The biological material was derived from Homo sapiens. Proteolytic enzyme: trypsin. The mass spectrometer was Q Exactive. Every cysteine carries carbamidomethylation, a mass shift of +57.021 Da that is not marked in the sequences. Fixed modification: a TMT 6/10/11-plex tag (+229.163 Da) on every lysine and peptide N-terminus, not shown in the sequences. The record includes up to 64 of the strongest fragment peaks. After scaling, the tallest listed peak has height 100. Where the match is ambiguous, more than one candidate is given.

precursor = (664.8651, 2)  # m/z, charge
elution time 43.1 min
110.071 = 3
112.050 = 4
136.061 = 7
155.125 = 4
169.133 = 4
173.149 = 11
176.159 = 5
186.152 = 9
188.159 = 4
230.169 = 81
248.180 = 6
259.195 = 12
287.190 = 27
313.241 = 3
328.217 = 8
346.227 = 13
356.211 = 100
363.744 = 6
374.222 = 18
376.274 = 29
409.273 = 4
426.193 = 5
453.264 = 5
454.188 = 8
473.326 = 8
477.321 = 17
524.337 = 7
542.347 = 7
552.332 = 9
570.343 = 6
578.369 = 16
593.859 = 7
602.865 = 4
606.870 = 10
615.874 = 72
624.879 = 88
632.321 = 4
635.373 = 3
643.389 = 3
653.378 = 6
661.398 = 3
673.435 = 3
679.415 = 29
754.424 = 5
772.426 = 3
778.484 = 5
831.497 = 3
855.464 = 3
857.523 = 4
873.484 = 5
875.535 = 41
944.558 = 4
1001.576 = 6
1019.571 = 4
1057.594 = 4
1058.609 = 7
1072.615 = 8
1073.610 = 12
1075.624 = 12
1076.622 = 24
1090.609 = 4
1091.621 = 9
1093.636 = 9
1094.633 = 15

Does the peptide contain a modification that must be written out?
Yes, as follows: phosphorylation on S2.

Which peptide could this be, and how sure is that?
GS[Phospho]PVTTTK
Confidence: 99%
Also possible: none in contention

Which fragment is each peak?
376.27 y1 | 477.32 y2 | 578.37 y3 | 679.42 y4 | 778.48 y5 | 875.54 y6 | 287.19 b1 | 454.19 b2 | 661.40 y4-H2O | 857.52 y6-H2O | 944.56 y7-H3PO4 | 356.21 b2-H3PO4 | 453.26 b3-H3PO4 | 552.33 b4-H3PO4 | 653.38 b5-H3PO4 | 754.42 b6-H3PO4 | 259.20 a1 | 426.19 a2 | 615.87 p-H3PO4(2+) | 230.17 tag ion

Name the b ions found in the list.
b1 and b2.

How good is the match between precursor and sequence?
Compared with the calculated m/z (664.8650), the error amounts to +0.2 ppm.

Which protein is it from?
G protein-regulated inducer of neurite outgrowth 1 (GPRIN1, Q7Z2K8), residues 614 to 621.